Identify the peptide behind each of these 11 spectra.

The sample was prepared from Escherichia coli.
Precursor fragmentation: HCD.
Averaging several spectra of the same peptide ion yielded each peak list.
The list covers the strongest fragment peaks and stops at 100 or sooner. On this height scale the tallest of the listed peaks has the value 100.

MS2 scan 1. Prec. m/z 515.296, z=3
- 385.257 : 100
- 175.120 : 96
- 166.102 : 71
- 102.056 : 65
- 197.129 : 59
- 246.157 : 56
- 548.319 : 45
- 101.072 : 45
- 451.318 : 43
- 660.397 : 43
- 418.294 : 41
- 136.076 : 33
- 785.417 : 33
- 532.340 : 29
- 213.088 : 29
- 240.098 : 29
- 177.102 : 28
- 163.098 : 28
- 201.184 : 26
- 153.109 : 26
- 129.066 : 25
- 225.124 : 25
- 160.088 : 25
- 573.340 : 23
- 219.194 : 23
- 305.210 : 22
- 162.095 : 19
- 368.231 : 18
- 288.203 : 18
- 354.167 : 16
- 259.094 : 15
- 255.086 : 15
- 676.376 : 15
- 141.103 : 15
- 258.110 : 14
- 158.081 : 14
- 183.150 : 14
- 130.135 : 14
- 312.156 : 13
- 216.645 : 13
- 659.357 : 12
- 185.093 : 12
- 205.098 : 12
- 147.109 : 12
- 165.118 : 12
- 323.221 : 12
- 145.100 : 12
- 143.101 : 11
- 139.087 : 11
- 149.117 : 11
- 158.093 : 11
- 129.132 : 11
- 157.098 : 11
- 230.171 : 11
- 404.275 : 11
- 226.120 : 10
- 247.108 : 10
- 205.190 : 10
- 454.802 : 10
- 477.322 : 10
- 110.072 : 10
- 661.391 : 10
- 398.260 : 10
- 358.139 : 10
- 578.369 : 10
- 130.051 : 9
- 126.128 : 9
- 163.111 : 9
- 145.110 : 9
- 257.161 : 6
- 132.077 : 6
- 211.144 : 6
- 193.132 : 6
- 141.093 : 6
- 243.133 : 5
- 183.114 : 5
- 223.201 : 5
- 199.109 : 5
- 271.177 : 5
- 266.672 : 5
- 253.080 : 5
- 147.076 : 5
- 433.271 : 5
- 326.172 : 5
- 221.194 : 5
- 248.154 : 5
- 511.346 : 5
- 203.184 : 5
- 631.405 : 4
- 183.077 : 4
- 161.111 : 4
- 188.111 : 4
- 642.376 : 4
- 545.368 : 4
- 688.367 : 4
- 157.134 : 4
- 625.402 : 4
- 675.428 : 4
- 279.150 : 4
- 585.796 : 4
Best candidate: [iTRAQ8plex]-LNQVPDVIDAR, near certain
Theoretical neutral mass: 1542.8673 Da
Cleavages seen: 8 of 10
Order not shown by the fragments: V7-D9
Peak labels:
imm(Q) 101.072
y1-NH3 158.093
y1 175.120
y2 246.157
intact tag 305.210
b1 418.294
b2 532.340
y5 573.340
b3 660.397
b3 isotope 661.391
y6 688.367
y7 785.417

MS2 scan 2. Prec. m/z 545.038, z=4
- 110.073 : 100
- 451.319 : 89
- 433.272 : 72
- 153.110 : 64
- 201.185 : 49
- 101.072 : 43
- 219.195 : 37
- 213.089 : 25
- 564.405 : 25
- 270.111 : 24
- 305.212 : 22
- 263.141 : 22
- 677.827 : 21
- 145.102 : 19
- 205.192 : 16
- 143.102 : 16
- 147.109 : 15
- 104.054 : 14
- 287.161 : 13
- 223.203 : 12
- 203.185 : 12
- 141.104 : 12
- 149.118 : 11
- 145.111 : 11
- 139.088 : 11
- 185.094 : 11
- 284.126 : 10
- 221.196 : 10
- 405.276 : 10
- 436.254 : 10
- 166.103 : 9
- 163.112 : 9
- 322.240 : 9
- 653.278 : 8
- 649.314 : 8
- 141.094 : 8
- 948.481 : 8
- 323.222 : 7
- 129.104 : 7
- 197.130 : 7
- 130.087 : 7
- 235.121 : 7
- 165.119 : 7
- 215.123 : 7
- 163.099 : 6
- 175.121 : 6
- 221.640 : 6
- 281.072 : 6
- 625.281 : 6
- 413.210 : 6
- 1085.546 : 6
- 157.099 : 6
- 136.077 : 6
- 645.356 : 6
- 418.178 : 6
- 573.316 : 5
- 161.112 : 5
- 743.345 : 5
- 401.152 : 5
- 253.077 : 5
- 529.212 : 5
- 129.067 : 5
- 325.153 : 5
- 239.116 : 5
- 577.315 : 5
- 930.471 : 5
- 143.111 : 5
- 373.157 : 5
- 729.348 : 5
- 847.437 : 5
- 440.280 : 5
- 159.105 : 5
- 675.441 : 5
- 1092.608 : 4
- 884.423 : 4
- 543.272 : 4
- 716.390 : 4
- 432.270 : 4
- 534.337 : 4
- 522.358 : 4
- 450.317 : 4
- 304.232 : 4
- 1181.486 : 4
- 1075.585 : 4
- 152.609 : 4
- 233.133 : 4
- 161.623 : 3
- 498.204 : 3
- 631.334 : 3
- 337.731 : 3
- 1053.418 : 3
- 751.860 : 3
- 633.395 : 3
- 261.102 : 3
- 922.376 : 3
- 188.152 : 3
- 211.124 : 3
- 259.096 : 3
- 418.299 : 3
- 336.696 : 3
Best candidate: [iTRAQ8plex]-QPDAMTHPDGMQIK[iTRAQ8plex], near certain
Theoretical neutral mass: 2176.1230 Da
Cleavages seen: 11 of 13
Order not shown by the fragments: P2-D3, P8-D9
Peak labels:
imm(Q) 101.072
imm(M) 104.054
imm(H) 110.073
int. PDG 270.111
int. PDA 284.126
intact tag 305.212
int. PDGM 401.152
a1 405.276
b1 433.272
y1 451.319
int. PDGMQ 529.212
b7++ 543.272
y2 564.405
b3 645.356
b9++ 649.314
int. PDAMTH 653.278
y3-NH3 675.441
b10++ 677.827
b4 716.390
b11++ 743.345
b5 847.437
b6-H2O 930.471
b6 948.481
y7-NH3 1075.585
b7 1085.546
y7 1092.608

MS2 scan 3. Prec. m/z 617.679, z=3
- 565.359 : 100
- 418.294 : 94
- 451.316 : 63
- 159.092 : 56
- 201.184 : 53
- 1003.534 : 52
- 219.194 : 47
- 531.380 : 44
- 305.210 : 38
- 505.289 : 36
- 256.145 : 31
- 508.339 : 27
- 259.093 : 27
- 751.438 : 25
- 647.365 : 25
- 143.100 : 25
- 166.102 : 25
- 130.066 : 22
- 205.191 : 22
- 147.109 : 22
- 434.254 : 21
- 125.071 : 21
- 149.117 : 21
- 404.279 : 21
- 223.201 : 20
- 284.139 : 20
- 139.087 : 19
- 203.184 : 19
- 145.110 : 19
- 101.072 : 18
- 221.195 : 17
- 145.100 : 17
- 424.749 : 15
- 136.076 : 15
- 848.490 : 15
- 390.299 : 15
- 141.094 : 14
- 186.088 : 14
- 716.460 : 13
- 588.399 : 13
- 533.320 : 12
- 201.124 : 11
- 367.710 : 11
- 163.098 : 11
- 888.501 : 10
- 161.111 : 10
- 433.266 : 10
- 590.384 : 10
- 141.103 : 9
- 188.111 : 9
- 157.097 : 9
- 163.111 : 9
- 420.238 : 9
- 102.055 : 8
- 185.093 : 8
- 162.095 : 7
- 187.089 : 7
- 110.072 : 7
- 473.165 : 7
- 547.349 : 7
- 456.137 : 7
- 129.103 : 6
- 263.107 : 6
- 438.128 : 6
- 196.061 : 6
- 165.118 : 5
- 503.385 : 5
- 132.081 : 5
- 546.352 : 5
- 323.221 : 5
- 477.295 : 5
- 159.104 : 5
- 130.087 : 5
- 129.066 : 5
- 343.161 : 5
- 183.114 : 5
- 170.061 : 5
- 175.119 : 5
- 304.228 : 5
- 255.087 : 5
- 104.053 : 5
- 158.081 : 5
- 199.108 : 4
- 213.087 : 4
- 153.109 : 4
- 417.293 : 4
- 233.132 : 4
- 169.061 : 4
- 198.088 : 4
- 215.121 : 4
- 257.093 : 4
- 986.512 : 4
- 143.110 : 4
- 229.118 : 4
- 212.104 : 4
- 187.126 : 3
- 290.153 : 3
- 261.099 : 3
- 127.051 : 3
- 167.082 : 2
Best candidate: [iTRAQ8plex]-LIGQGDDPWGGK[iTRAQ8plex], near certain
Theoretical neutral mass: 1850.0148 Da
Cleavages seen: 10 of 11
Order not shown by the fragments: G5-D6
Peak labels:
imm(Q) 101.072
imm(W) 159.092
intact tag 305.210
y4-NH3++ 367.710
a1 390.299
b1 418.294
y5++ 424.749
y1 451.316
a2 503.385
y2 508.339
b2 531.380
y3-H2O 547.349
y3 565.359
b3 588.399
b4 716.460
y4 751.438
y5 848.490
b6 888.501
b7-NH3 986.512
b7 1003.534

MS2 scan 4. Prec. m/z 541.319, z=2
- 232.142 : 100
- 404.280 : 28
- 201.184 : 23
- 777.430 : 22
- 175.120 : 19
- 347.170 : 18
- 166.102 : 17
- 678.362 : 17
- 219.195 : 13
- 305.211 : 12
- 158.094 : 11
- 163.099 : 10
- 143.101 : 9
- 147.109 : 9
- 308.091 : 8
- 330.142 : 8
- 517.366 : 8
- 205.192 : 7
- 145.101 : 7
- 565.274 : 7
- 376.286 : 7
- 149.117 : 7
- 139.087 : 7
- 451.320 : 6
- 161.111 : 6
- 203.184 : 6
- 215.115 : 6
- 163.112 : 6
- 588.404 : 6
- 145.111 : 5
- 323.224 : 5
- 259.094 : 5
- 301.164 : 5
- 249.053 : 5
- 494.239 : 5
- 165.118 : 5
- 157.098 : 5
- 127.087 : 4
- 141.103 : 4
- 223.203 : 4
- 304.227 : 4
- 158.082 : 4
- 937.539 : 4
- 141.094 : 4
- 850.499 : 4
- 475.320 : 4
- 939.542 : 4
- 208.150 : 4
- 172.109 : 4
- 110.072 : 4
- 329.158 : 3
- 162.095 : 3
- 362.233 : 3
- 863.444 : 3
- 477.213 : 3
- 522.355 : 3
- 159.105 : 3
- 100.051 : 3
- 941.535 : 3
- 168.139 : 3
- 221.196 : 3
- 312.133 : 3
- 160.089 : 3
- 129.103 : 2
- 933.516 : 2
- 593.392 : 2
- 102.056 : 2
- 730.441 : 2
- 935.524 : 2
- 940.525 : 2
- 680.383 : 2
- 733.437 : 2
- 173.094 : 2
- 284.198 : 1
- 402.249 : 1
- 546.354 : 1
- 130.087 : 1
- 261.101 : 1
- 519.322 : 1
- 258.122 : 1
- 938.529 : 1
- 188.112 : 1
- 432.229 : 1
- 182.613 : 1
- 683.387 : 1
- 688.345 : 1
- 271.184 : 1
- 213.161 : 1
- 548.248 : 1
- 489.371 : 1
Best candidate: [iTRAQ8plex]-VIAFN[Deamidated]GR, near certain
Theoretical neutral mass: 1080.6234 Da
Cleavages seen: 6 of 6
Order not shown by the fragments: none
Peak labels:
y1-NH3 158.094
y1 175.120
y2-NH3 215.115
y2 232.142
intact tag 305.211
y3-H2O 329.158
y3-NH3 330.142
y3 347.170
a1 376.286
b1 404.280
y4-NH3 477.213
a2 489.371
y4 494.239
b2 517.366
y5-NH3 548.248
y5 565.274
b3 588.404
y6 678.362
b5 850.499

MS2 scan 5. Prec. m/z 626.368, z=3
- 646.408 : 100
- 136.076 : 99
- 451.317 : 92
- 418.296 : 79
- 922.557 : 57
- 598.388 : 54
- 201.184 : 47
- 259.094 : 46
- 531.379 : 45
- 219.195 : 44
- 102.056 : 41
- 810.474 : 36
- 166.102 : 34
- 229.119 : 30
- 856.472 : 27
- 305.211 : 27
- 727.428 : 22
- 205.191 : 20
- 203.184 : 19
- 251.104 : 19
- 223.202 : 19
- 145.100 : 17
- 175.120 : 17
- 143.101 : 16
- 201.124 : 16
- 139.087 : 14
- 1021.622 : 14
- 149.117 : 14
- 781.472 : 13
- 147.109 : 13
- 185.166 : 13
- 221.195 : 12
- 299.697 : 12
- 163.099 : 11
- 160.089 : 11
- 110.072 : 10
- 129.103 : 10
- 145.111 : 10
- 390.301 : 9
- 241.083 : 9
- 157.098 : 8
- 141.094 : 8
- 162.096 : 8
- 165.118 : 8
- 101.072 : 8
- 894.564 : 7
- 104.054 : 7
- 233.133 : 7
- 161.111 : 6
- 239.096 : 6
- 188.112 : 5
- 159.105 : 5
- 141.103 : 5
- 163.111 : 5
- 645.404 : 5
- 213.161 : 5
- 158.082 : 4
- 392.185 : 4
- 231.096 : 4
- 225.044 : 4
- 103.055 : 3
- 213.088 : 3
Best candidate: [iTRAQ8plex]-LIN[Deamidated]YLVEEFK[iTRAQ8plex], near certain
Theoretical neutral mass: 1876.0807 Da
Cleavages seen: 8 of 9
Order not shown by the fragments: Y4-L5
Peak labels:
imm(E) 102.056
imm(Y) 136.076
int. LV-CO 185.166
int. IN[Deamidated]-CO 201.124
int. LV 213.161
int. IN[Deamidated] 229.119
int. EE-CO 231.096
int. EE-H2O 241.083
int. EE 259.094
y2++ 299.697
intact tag 305.211
a1 390.301
int. IN[Deamidated]Y 392.185
b1 418.296
y1 451.317
b2 531.379
y2 598.388
b3 646.408
y3 727.428
y4 856.472
a5 894.564
b5 922.557
b6 1021.622

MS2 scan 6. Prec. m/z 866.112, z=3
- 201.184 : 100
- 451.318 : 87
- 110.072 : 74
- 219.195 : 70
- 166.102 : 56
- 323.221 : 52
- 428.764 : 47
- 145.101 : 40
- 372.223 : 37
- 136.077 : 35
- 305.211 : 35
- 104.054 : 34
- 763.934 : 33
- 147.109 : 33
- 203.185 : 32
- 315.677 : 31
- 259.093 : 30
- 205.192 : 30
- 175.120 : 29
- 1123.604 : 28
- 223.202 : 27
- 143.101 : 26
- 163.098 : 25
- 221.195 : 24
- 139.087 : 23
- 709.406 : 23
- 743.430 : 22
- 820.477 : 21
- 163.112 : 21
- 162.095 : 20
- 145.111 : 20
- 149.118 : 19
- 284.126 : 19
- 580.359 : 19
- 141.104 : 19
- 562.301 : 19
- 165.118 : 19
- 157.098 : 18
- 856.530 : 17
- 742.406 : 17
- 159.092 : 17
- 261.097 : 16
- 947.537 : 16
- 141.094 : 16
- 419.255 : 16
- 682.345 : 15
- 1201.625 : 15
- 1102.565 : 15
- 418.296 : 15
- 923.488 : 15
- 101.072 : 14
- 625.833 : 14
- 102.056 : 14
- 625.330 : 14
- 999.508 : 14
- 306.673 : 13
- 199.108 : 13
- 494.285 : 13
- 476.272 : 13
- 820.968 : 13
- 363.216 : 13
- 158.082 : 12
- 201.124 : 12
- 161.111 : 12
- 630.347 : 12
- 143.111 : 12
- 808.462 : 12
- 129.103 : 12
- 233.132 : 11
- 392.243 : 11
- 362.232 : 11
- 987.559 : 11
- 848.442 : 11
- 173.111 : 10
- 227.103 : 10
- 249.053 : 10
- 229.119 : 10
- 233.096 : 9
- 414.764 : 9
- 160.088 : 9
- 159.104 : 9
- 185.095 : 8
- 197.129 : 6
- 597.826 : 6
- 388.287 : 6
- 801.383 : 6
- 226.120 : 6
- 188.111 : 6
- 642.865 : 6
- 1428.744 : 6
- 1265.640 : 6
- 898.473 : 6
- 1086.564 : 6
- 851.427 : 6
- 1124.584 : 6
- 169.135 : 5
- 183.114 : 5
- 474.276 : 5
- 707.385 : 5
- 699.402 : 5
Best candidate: [iTRAQ8plex]-SHTLLMFDNFYDVEEK[iTRAQ8plex], near certain
Theoretical neutral mass: 2595.3140 Da
Cleavages seen: 13 of 15
Order not shown by the fragments: H2-T3, F7-D8
Peak labels:
imm(E) 102.056
imm(M) 104.054
imm(H) 110.072
imm(Y) 136.077
intact tag 305.211
b3-H2O++ 306.673
b3++ 315.677
b4-H2O++ 363.216
b4++ 372.223
b1 392.243
b5++ 428.764
y1 451.318
b6++ 494.285
y2 580.359
b8++ 625.330
b8++ isotope 625.833
b3 630.347
b9++ 682.345
y3 709.406
b4 743.430
y4 808.462
b5 856.530
y5 923.488
b6 987.559
y6 1086.564

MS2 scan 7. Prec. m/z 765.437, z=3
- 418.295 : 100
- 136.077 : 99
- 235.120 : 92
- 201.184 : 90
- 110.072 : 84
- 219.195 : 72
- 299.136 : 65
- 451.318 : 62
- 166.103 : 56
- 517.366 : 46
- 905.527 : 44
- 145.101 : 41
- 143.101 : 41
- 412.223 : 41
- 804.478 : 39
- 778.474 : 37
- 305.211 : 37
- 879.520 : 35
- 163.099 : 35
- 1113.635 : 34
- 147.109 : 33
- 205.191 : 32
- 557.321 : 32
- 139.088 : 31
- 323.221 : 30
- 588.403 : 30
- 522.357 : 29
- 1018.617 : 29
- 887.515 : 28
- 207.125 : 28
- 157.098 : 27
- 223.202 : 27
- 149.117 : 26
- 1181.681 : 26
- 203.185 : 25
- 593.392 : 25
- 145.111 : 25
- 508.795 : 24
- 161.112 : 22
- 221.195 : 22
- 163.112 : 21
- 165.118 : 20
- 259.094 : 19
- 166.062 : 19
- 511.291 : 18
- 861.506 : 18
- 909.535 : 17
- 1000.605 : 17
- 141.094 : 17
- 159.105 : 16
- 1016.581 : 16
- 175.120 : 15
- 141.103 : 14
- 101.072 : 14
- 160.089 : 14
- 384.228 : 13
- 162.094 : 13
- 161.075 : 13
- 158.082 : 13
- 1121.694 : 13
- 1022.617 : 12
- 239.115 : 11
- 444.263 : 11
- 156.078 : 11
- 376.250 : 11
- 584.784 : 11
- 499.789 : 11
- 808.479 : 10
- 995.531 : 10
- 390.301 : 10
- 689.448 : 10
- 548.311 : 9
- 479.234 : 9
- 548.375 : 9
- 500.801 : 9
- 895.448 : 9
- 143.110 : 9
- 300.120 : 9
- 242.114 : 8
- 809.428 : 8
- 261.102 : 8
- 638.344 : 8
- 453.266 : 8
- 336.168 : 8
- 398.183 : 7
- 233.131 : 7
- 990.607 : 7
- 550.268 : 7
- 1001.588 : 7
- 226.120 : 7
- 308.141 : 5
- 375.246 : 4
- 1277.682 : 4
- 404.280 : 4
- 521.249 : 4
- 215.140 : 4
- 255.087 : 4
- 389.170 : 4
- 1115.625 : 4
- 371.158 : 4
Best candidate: [iTRAQ8plex]-LVATDTIYPHTGQAAK[iTRAQ8plex], near certain
Theoretical neutral mass: 2293.2892 Da
Cleavages seen: 14 of 15
Order not shown by the fragments: G12-Q13
Peak labels:
imm(Q) 101.072
imm(H) 110.072
imm(Y) 136.077
intact tag 305.211
int. PHT 336.168
int. ATDT 389.170
a1 390.301
int. YPH 398.183
b1 418.295
y1 451.318
y7-H2O++ 499.789
y7++ 508.795
b2 517.366
int. PHTGQ 521.249
y2 522.357
y8-H2O++ 548.311
y8++ 557.321
b3 588.403
y3 593.392
b4 689.448
y5 778.474
b5 804.478
y6-H2O 861.506
y6 879.520
b6-H2O 887.515
b6 905.527
a7 990.607
b7-H2O 1000.605
y7 1016.581
b7 1018.617
y8 1113.635
b8 1181.681

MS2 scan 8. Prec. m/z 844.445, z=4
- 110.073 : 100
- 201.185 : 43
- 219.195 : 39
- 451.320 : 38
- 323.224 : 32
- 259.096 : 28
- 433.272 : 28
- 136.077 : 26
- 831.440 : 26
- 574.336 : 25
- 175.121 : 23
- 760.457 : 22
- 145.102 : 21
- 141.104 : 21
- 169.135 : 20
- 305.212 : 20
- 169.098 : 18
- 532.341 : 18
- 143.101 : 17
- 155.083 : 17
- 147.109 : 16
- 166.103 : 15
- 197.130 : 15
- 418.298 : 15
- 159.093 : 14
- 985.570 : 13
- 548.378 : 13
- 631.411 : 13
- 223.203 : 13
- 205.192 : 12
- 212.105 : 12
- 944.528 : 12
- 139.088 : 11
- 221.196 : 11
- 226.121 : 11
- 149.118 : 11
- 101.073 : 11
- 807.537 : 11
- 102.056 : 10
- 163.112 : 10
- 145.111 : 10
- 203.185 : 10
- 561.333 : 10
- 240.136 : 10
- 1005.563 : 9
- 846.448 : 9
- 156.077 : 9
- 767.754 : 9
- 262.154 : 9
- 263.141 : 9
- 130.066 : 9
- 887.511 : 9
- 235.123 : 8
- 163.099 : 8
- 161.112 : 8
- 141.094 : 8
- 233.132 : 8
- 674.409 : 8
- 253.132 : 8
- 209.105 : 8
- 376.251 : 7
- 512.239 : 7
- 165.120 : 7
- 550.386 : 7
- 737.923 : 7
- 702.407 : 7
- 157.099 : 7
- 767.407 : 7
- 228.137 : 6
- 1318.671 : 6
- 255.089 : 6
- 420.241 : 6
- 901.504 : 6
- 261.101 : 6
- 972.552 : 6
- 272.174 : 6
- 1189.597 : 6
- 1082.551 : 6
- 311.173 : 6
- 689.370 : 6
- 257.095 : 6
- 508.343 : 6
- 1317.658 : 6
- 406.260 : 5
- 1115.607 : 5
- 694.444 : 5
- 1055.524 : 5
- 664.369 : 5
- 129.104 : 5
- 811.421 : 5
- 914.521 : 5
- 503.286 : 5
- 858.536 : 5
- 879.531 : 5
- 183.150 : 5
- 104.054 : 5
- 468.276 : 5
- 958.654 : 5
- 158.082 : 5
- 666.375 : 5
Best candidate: [iTRAQ8plex]-QVVEPGAPALHAIADHFGANMIAADGTLQR, near certain
Theoretical neutral mass: 3373.7508 Da
Cleavages seen: 17 of 29
Order not shown by the fragments: P5-G6, P8-H11, I13-D15, H16-F17, G18-A19, G26-Q29
Peak labels:
imm(Q) 101.073
imm(E) 102.056
imm(M) 104.054
imm(H) 110.073
y1 175.121
int. PGA 226.121
int. APA 240.136
intact tag 305.212
b1 433.272
b2 532.341
y5 574.336
b3 631.411
y6 689.370
b11++ 702.407
b12++ 737.923
b4 760.457
b20+++ 767.407
b20+++ isotope 767.754
y8 831.440
b15++ 887.511
b6 914.521
y9 944.528
b7 985.570
y11 1189.597
y13 1317.658
y13 isotope 1318.671

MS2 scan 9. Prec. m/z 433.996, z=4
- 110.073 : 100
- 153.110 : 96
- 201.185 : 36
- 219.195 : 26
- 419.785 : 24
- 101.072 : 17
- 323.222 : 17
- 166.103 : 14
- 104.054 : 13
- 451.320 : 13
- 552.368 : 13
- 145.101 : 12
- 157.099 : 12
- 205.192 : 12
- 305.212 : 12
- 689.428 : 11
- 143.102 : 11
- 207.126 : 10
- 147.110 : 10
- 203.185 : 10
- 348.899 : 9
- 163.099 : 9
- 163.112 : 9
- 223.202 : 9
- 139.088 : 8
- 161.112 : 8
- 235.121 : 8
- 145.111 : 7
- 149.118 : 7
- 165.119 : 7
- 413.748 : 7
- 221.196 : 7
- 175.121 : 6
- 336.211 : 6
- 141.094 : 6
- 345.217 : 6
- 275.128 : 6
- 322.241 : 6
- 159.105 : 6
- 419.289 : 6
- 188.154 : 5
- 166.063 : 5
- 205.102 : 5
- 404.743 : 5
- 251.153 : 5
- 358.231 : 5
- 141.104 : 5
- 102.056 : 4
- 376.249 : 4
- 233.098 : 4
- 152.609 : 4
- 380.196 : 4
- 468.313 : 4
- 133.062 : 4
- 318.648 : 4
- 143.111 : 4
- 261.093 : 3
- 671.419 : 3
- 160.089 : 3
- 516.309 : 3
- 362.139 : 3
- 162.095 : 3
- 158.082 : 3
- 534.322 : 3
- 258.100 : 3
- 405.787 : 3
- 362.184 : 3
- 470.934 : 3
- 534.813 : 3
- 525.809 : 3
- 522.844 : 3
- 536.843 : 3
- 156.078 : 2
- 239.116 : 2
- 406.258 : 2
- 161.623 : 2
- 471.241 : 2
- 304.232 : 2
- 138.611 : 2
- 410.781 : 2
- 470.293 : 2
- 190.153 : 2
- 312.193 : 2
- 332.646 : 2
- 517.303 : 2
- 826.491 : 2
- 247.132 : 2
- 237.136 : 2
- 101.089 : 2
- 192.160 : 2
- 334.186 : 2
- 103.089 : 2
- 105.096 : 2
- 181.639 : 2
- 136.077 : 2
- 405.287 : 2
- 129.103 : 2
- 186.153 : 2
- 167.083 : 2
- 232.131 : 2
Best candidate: [iTRAQ8plex]-QTMEIHHTK[iTRAQ8plex], near certain
Theoretical neutral mass: 1731.9551 Da
Cleavages seen: 7 of 8
Order not shown by the fragments: Q1-T2
Peak labels:
imm(Q) 101.072
imm(E) 102.056
imm(M) 104.054
imm(H) 110.073
intact tag 305.212
y3-H2O++ 336.211
y3++ 345.217
int. TME 362.139
int. EIH-H2O 362.184
int. EIH 380.196
y4-H2O++ 404.743
y4++ 413.748
y1 451.320
y5++ 470.293
b2-H2O 516.309
b2-H2O isotope 517.303
y6-H2O++ 525.809
b2 534.322
y6++ 534.813
y2 552.368
y3-H2O 671.419
y3 689.428
y4 826.491

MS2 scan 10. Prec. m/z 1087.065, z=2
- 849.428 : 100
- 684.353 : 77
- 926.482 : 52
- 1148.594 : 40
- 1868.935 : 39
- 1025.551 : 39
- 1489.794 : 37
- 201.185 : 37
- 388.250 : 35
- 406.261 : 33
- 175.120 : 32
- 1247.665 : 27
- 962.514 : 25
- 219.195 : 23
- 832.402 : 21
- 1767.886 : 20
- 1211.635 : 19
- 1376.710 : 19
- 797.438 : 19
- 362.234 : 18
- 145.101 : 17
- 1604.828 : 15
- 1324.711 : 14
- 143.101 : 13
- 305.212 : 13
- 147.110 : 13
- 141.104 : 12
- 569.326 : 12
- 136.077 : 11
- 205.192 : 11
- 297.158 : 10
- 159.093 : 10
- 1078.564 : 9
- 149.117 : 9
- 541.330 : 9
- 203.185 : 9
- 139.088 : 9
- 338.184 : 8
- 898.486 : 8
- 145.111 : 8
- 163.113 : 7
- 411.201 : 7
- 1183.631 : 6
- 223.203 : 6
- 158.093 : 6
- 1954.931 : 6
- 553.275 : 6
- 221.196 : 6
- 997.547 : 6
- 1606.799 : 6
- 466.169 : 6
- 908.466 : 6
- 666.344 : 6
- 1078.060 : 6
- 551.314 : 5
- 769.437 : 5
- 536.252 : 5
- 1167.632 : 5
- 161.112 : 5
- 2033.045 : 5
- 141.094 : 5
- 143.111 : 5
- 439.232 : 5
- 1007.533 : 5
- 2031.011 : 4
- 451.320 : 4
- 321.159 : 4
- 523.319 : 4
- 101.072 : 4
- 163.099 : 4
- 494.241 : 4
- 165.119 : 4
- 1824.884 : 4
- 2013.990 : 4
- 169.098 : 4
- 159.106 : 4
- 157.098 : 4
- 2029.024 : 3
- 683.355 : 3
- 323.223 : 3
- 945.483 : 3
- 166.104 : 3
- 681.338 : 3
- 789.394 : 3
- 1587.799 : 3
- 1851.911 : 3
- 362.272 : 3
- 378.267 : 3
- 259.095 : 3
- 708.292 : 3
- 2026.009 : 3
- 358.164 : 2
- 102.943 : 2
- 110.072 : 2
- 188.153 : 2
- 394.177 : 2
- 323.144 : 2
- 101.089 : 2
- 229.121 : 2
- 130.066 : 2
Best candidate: [iTRAQ8plex]-TYDLEVWIPAQNTYR, near certain
Theoretical neutral mass: 2172.1158 Da
Cleavages seen: 13 of 14
Order not shown by the fragments: P9-A10
Peak labels:
imm(Q) 101.072
imm(Y) 136.077
int. PA-CO 141.104
y1-NH3 158.093
imm(W) 159.093
int. PA 169.098
y1 175.120
int. DL 229.121
int. PAQ 297.158
intact tag 305.212
y2-NH3 321.159
y2 338.184
int. DLE 358.164
a1 378.267
b1 406.261
int. PAQN 411.201
y3 439.232
y4-NH3 536.252
a2 541.330
b2-H2O 551.314
y4 553.275
b2 569.326
b3-H2O 666.344
y5 681.338
b3 684.353
a4 769.437
b4 797.438
y7-NH3 832.402
y7 849.428
a5 898.486
b5-H2O 908.466
b5 926.482
y8-NH3 945.483
y8 962.514
a6 997.547
b6-H2O 1007.533
b6 1025.551
p-H2O++ 1078.060
p-NH3++ 1078.564
y9 1148.594
a7 1183.631
b7 1211.635
y10 1247.665
b8 1324.711
y11 1376.710
y12 1489.794
y13-NH3 1587.799
y13 1604.828
y14 1767.886

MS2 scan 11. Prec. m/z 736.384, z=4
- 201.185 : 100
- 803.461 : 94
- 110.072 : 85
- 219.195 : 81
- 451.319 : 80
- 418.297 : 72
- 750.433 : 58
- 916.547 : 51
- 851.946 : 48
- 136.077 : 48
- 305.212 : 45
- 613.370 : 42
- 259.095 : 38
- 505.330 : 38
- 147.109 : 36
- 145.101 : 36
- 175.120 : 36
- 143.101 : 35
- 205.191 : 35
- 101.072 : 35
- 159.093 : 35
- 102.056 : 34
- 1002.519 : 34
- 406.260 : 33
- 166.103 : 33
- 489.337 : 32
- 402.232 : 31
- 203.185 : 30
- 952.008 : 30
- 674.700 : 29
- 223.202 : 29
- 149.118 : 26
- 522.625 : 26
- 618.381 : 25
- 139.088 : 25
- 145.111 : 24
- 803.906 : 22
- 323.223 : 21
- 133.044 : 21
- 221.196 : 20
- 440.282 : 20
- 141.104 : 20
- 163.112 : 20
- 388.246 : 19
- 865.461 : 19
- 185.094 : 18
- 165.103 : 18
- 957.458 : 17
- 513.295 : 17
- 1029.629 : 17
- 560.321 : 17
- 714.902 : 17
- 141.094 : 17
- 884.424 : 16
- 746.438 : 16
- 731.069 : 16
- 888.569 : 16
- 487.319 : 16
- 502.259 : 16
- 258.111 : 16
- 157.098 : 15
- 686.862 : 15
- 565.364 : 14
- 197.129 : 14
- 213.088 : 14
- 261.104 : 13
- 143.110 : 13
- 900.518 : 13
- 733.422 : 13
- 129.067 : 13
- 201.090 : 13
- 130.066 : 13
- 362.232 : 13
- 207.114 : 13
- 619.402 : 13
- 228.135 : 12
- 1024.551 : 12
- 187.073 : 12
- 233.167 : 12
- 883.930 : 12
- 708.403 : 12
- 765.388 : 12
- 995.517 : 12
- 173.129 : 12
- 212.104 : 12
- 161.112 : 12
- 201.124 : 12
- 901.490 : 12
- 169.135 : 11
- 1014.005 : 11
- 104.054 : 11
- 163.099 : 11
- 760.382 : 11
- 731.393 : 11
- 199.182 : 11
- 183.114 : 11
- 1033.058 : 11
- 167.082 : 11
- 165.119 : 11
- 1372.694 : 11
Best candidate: [iTRAQ8plex]-LAEQGIIFC[Carbamidomethyl]SFGEAIHDHPELVR, near certain
Theoretical neutral mass: 2941.5063 Da
Cleavages seen: 16 of 22
Order not shown by the fragments: G12-I15, P19-V22
Peak labels:
imm(Q) 101.072
imm(E) 102.056
imm(H) 110.072
imm(C(cam)) 133.044
y1 175.120
int. GEA 258.111
intact tag 305.212
b1 418.297
b2 489.337
y5 613.370
b3 618.381
y12++ 686.862
b4 746.438
y6 750.433
y13++ 760.382
b5 803.461
y14++ 803.906
y7 865.461
y15++ 883.930
y15++ isotope 884.424
b6 916.547
y16++ 957.458
y8 1002.519
y17++ 1014.005
b7 1029.629
y12 1372.694